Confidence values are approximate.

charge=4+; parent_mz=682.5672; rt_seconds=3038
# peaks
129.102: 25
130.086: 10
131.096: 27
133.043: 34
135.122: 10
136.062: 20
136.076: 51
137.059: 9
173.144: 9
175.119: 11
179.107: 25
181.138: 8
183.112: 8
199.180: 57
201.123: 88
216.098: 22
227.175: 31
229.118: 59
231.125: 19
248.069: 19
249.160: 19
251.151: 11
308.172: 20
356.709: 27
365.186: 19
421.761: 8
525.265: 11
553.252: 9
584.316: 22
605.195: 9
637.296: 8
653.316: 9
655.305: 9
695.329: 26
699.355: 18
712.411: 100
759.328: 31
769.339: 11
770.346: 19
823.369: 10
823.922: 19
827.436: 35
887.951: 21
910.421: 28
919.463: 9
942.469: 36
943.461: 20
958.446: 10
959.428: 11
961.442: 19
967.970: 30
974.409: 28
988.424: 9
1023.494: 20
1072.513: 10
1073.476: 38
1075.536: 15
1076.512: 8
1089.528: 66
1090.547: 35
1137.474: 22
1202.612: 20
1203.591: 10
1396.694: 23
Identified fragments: 712.411 -> y7; 356.709 -> y7^2; 827.436 -> y8 +D; 942.469 -> y9 +D; 1089.528 -> y10 +F; 1202.612 -> y11 +I; 1396.694 -> y13 +GH; 823.922 -> y15^2 +HL; 887.951 -> y17^2 +GA; 967.970 -> y18^2 +C(cam); 229.118 -> b2 +VE; 129.102 -> y1-18; 130.086 -> y1-17; 1072.513 -> y10-17; 1023.494 -> y19-17^2; 201.123 -> a2; 308.172 -> internal-HLG; 133.043 -> imm(C(cam))
Sequence: VETSC(cam)SQC(cam)GAHLGHIFDDGPRPTGK selected as M+1
Certainty: fairly high, 90%
Close rivals: none
Cleavages seen: 10 of 24; Source protein: Methionine-R-sulfoxide reductase B3 (MSRB3, Q8IXL7); Protein positions: 131-155; Taxon: Homo sapiens; Precursor neutral mass: 2726.240 Da (M+1 peak)

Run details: Biological source: Homo sapiens. Experimental condition: strain: primary fibroblasts; material: cell pellet; genotype: wild type; time: 2 days of labeling; growth state: confluent quiescent. The digesting enzyme was trypsin. Fragment ions were generated by HCD.